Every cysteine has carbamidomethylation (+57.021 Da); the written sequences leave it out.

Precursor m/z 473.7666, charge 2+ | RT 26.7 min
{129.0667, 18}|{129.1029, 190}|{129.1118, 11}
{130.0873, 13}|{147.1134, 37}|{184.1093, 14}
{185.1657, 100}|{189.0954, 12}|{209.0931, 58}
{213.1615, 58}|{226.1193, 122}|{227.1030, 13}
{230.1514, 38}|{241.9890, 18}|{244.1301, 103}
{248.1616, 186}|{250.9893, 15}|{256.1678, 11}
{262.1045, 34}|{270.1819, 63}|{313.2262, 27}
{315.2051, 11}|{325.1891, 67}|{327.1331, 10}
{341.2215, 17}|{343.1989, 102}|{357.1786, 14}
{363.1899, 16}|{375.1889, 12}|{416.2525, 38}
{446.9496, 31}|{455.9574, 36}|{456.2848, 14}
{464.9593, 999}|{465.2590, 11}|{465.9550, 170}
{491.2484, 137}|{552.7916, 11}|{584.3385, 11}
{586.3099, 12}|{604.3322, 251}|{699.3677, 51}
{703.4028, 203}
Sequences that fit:
1. ENVLKDTK 0.90
Mods: none | Molecular formula: C40H71N11O15 | Mass error: +5.8 ppm | Bonds covered: 3 of 7 | Order not fixed by the main ion series: E1-K5
Peaks accounted for:
y1: 147.11
y2: 248.16
y3: 363.19
b5: 584.34
b6: 699.37
y1-H2O: 129.10
y1-NH3: 130.09
y2-H2O: 230.15
precursor-NH3^2: 465.26

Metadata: Species sampled: Homo sapiens. MS2 fragmentation method: HCD.